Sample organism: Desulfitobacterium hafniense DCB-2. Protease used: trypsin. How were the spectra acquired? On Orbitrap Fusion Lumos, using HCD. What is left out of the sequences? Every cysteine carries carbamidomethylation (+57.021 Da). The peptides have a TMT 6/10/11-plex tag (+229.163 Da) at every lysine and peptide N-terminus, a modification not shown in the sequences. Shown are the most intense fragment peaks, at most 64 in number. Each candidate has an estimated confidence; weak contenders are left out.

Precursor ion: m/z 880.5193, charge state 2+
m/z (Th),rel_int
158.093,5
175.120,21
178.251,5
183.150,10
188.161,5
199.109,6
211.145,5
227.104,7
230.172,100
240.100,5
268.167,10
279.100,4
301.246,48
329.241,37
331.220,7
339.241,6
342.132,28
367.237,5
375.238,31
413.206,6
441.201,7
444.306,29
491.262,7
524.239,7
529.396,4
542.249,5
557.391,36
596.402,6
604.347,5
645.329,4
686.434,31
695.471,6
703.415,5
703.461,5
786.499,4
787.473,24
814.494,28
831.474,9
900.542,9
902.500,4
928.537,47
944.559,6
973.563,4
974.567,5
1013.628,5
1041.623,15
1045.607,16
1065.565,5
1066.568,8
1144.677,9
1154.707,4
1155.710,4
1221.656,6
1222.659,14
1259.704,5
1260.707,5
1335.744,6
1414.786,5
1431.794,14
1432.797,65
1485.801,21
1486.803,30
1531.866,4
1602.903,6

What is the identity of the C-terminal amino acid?
R, that is, arginine.

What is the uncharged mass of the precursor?
Result 1759.024 Da; calc: (m/z − 1.00728) × 2.

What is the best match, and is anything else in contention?
#1 VPLGVYDALIDTVR 99%

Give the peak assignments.
158.093 [y1-NH3+], 175.120 [y1+], 230.172 [intact tag], 268.167 [int(PLG)], 301.246 [a1+], 329.241 [b1+], 367.237 [int(PLGV)], 375.238 [y3+], 596.402 [b4+], 645.329 [int(PLGVYD)], 695.471 [b5+], 787.473 [y7+], 902.500 [y8+], 973.563 [b7+], 974.567 [b7+ isotope], 1065.565 [y9+], 1221.656 [y11+], 1431.794 [y13+]
Further peaks fit a co-eluting peptide: TLIEQNLIPEDVTIQVLTQSR, charge 3, m/z 880.51; its peaks: 444.306 [b2+], 491.262 [y4+], 557.391 [b3+], 604.347 [y5+], 686.434 [b4+], 703.415 [y6+], 814.494 [b5+], 831.474 [y7+], 928.537 [b6+], 944.559 [y8+], 1041.623 [b7+], 1045.607 [y9+], 1144.677 [y10+], 1154.707 [b8+], 1259.704 [y11+], 1485.801 [y13+]